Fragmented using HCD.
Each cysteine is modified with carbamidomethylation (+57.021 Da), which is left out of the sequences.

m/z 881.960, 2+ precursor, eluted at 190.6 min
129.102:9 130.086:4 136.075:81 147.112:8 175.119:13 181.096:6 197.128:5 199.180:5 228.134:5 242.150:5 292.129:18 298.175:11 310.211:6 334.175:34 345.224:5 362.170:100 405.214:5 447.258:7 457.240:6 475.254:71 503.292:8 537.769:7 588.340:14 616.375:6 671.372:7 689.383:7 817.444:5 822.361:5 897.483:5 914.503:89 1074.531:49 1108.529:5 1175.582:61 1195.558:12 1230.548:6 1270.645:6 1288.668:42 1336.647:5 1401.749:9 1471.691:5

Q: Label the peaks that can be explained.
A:
mz,ion
175.119,y1 +R
345.224,y3 +GL
503.292,y5 +GT
616.375,y6 +L
817.444,y8 +SN
914.503,y9 +P
1074.531,y10 +C
537.769,y10²⁺
1175.582,y11 +T
1288.668,y12 +L
475.254,b4
588.340,b5 +L
689.383,b6 +T
897.483,y9-NH3
1270.645,y12-H2O
457.240,b4-H2O
671.372,b6-H2O
447.258,a4
228.134,int NL
136.075,Y immonium

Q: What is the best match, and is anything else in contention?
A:
- [Acetyl]-LGYVLTCPSNLGTGLR (0.99)

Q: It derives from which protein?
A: Creatine kinase M-type (CKM, P06732), residues 277 to 292.

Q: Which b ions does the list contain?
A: b4, b5 and b6.

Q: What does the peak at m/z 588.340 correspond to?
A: The ion at m/z 588.340 is b5, corresponding to the first 5 residues (LGYVL), charge 1+.

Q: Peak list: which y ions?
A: y1, y3, y5, y6, y8, y9, y10, y11 and y12.